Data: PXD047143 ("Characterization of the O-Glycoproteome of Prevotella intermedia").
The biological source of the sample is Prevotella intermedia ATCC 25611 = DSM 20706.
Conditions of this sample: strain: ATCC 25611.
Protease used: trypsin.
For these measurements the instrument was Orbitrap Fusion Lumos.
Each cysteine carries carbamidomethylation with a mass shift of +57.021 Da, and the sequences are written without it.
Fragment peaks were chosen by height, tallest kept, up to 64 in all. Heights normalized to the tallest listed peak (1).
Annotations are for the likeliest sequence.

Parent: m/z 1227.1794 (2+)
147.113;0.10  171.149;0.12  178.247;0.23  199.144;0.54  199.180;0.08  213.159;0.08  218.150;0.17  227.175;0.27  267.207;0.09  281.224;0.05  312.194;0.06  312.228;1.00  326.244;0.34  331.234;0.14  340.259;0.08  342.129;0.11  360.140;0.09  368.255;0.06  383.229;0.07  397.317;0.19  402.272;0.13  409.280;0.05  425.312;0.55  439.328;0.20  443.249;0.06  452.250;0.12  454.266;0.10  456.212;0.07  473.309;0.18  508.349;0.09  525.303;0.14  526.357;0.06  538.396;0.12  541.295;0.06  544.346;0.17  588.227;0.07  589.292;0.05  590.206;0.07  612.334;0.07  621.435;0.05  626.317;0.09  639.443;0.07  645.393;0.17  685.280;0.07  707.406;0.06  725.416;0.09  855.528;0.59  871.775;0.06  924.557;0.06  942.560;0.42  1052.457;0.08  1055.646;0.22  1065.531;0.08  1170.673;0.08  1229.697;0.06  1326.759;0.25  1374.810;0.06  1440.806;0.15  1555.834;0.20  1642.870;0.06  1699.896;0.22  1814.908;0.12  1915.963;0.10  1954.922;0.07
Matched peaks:
312.228: b3
855.528: y9
425.312: b4
199.144: b2
942.560: y10
326.244: VIL internal
227.175: IL internal
1326.759: y14
1699.896: y18
1055.646: y11
439.328: VILL internal
1555.834: y16
397.317: a4
473.309: y5
645.393: y7
218.150: y2
544.346: y6
1440.806: y15
525.303: PLTAAA internal
331.234: y3
402.272: y4
1814.908: y19
538.396: b5
171.149: a2
454.266: PLTAA internal
147.113: y1
1915.963: y20
199.180: IL-CO internal
1170.673: y12
340.259: ILL internal
213.159: VI internal
383.229: PLTA internal
639.443: b6
443.249: LLTD internal
312.194: PLT internal
1642.870: y17
924.557: y10-H2O
621.435: b6-H2O
Candidate: VVILLTDGSN[+0.9840]NVGDISPLTAAAIAK - 90%; VVILLTDGSNN[+0.9840]VGDISPLTAAAIAK - 5%
The peaks do not settle the modification site.
PTMs: deamidation on N10; Theoretical neutral mass: 2452.3425 Da; Mass error: +0.7 ppm; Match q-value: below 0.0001; Residues the ladder does not order: V12-G13, P17-L18